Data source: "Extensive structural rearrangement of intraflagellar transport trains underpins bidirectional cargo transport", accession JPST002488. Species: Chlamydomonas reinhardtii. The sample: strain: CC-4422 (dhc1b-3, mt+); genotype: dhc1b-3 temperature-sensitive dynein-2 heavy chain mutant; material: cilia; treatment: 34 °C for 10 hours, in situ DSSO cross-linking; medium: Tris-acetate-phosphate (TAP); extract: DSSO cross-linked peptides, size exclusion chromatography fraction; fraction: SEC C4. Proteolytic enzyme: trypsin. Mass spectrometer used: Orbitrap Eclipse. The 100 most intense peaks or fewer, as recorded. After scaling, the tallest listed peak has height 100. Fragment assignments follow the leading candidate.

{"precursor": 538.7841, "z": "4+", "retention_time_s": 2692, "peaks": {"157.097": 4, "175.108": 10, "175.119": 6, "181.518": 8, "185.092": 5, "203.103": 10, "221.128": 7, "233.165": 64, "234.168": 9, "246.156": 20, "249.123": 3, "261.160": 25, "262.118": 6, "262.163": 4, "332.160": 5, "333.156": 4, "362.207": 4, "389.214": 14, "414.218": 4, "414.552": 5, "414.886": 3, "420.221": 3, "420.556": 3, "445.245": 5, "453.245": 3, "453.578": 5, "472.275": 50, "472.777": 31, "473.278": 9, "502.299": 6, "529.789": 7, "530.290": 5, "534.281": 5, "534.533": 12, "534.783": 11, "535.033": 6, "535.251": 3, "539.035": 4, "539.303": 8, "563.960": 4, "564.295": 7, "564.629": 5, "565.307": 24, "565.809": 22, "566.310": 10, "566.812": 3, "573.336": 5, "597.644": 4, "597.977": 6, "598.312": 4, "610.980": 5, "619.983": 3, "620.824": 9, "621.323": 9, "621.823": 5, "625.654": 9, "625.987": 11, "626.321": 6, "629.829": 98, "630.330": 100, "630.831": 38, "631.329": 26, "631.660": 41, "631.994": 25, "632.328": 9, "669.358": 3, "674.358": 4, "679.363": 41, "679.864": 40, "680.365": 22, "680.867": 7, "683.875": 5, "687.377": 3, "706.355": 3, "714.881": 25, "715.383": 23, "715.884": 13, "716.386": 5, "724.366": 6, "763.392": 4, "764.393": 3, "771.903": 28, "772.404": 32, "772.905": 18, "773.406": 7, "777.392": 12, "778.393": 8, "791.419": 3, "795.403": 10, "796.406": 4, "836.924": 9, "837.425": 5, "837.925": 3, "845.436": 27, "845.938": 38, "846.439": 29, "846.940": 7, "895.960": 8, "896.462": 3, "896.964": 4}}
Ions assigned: 175.119 is y1 | 246.156 is y2 | 674.358 is y6 | 472.275 is y8^2+ | 529.789 is y9^2+ | 565.307 is y10^2+ | 629.829 is y11^2+ | 420.221 is y11^3+ | 679.363 is y12^2+ | 453.245 is y12^3+ | 714.881 is y13^2+ | 771.903 is y14^2+ | 845.436 is y15^2+ | 563.960 is y15^3+ | 895.960 is y16^2+ | 597.644 is y16^3+ | 261.160 is b2 | 362.207 is b3 | 724.366 is b6 | 795.403 is b7 | 620.824 is y11-H2O^2+ | 763.392 is y14-NH3^2+ | 836.924 is y15-NH3^2+ | 445.245 is b4-H2O | 706.355 is b6-H2O | 777.392 is b7-H2O | 233.165 is a2 | 534.281 is p-H2O^4+ | 534.533 is p-NH3^4+ | 175.108 is int. TT-CO | 185.092 is int. TT-H2O | 203.103 is int. TT | 221.128 is int. TF-CO | 249.123 is int. TF | 262.118 is int. FN | 333.156 is int. FNA | 234.168 is a2 M+1 | 262.163 is b2 M+1 | 420.556 is y11^3+ M+1 | 453.578 is y12^3+ M+1 | 472.777 is y8^2+ M+1 | 473.278 is y8^2+ M+2 | 530.290 is y9^2+ M+1 | 534.783 is p-NH3^4+ M+1 | 535.033 is p-NH3^4+ M+2 | 564.295 is y15^3+ M+1 | 564.629 is y15^3+ M+2 | 565.809 is y10^2+ M+1 | 566.310 is y10^2+ M+2 | 566.812 is y10^2+ M+3 | 597.977 is y16^3+ M+1 | 598.312 is y16^3+ M+2 | 621.323 is y11-H2O^2+ M+1 | 621.823 is y11-H2O^2+ M+2 | 630.330 is y11^2+ M+1 | 630.831 is y11^2+ M+2 | 631.329 is y11^2+ M+3 | 679.864 is y12^2+ M+1 | 680.365 is y12^2+ M+2 | 680.867 is y12^2+ M+3 | 715.383 is y13^2+ M+1 | 715.884 is y13^2+ M+2 | 716.386 is y13^2+ M+3 | 772.404 is y14^2+ M+1 | 772.905 is y14^2+ M+2 | 773.406 is y14^2+ M+3 | 778.393 is b7-H2O M+1 | 796.406 is b7 M+1 | 837.425 is y15-NH3^2+ M+1 | 837.925 is y15-NH3^2+ M+2 | 845.938 is y15^2+ M+1 | 846.439 is y15^2+ M+2 | 846.940 is y15^2+ M+3 | 896.462 is y16^2+ M+1 | 896.964 is y16^2+ M+2
Matches:
1. FLTTFNAVEADLRGNKEAR (confidence 99%)
Modifications: none; Formula: C94H150N28O30; Calculated mass: 2151.1073 Da; Precursor error: +0.0 ppm; Share of listed intensity explained: 86%; Protein match: Central pair complex 1 (CPC1, Q6J4H1); Measured neutral mass: 2151.107 Da; Stretches of unproven order: F1-L2, L12-R13, G14-E17
Looks chimeric with: DRLLNGLNKLNDTNALVDR (4+), giving 389.214 is y3 | 502.299 is y4 | 573.336 is y5 | 687.377 is y6